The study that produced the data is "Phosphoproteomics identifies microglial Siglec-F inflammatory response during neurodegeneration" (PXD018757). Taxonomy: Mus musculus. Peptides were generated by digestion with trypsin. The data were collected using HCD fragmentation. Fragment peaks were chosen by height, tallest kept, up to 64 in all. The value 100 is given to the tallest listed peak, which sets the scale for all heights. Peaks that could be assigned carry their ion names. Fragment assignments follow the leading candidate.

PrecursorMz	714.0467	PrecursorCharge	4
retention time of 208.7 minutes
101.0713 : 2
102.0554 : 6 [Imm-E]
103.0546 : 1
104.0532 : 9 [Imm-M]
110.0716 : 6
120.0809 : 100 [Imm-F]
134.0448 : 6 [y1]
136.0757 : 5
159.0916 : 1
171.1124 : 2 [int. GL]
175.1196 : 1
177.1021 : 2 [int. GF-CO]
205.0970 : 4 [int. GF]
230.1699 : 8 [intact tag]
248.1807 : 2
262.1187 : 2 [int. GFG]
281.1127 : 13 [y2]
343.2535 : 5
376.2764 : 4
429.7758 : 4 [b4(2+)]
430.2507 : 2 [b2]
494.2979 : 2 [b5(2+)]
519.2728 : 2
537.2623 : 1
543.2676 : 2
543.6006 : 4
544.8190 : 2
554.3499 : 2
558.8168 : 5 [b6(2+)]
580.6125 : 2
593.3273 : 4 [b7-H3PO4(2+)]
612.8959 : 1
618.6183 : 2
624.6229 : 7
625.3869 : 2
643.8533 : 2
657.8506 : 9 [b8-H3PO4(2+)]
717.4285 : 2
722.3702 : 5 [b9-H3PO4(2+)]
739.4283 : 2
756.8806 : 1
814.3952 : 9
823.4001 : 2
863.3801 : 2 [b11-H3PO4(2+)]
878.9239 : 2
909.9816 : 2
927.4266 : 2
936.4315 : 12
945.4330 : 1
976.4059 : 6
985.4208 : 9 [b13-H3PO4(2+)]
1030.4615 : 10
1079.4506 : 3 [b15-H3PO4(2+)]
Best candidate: (tmt)-AEAK(tmt)EES(ph)EES(ph)DEDMGFGLFD [0.99]
Precursor error: +5.1 ppm
Matched intensity: 65%
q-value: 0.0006
Source protein: Large ribosomal subunit protein uL10 (Rplp0, P14869)
Position in protein: 298-317
Taxon: Mus musculus
Observed mass: 2852.158 Da
Order not fixed by the main ion series: A1-E2, A3-K4, S7-L18